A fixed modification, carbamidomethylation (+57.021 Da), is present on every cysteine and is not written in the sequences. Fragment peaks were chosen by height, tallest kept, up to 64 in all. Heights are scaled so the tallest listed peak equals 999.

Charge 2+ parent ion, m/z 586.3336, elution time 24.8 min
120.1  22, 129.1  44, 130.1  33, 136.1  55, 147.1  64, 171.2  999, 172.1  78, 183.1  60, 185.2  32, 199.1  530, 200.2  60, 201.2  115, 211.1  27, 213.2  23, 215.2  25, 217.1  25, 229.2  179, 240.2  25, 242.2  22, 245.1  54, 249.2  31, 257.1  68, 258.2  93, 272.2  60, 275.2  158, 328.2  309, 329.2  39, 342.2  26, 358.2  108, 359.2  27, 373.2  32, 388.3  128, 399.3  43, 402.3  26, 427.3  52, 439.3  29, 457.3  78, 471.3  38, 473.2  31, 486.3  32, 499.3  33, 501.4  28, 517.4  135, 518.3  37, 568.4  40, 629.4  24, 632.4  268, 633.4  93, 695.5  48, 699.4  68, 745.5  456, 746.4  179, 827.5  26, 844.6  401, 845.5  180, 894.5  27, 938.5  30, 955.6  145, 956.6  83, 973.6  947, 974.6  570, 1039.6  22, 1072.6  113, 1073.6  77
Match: VVEVLDEIQK (confidence 99%)
Formula: C52H90N12O18
Theoretical neutral mass: 1170.6496 Da
Cleavages seen: 9 of 9
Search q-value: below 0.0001
Source protein: Proline--tRNA ligase (proS, A9A3C5)
Organism: Nitrosopumilus maritimus
Neutral mass: 1170.653 Da
Stretches of unproven order: none
Fragment matches:
120.1  22 [n/a], 129.1  44 [n/a], 130.1  33 [n/a], 136.1  55 [n/a], 147.1  64 [y1], 171.2  999 [a2], 172.1  78 [n/a], 183.1  60 [n/a], 185.2  32 [n/a], 199.1  530 [b2], 200.2  60 [n/a], 201.2  115 [n/a], 211.1  27 [n/a], 213.2  23 [n/a], 215.2  25 [n/a], 217.1  25 [n/a], 229.2  179 [n/a], 240.2  25 [n/a], 242.2  22 [n/a], 245.1  54 [n/a], 249.2  31 [n/a], 257.1  68 [y2-H2O], 258.2  93 [y2-NH3], 272.2  60 [n/a], 275.2  158 [y2], 328.2  309 [b3], 329.2  39 [n/a], 342.2  26 [n/a], 358.2  108 [n/a], 359.2  27 [n/a], 373.2  32 [y6^2+], 388.3  128 [y3], 399.3  43 [a4], 402.3  26 [n/a], 427.3  52 [b4], 439.3  29 [n/a], 457.3  78 [n/a], 471.3  38 [n/a], 473.2  31 [n/a], 486.3  32 [n/a], 499.3  33 [y4-H2O], 501.4  28 [n/a], 517.4  135 [y4], 518.3  37 [y4 M+1], 568.4  40 [n/a], 629.4  24 [n/a], 632.4  268 [y5], 633.4  93 [y5 M+1], 695.5  48 [n/a], 699.4  68 [n/a], 745.5  456 [y6], 746.4  179 [y6 M+1], 827.5  26 [y7-NH3], 844.6  401 [y7], 845.5  180 [y7 M+1], 894.5  27 [n/a], 938.5  30 [n/a], 955.6  145 [y8-H2O], 956.6  83 [n/a], 973.6  947 [y8], 974.6  570 [y8 M+1], 1039.6  22 [n/a], 1072.6  113 [y9], 1073.6  77 [y9 M+1]

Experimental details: Material from Nitrosopumilus maritimus SCM1 was analysed. Sample details: strain: SCM1; material: whole cells; medium: trace metal clean medium with 1 mM ammonia. Digested with trypsin. The instrument in this experiment was Orbitrap Fusion. MS2 resolution: low (0.5 m/z tolerance).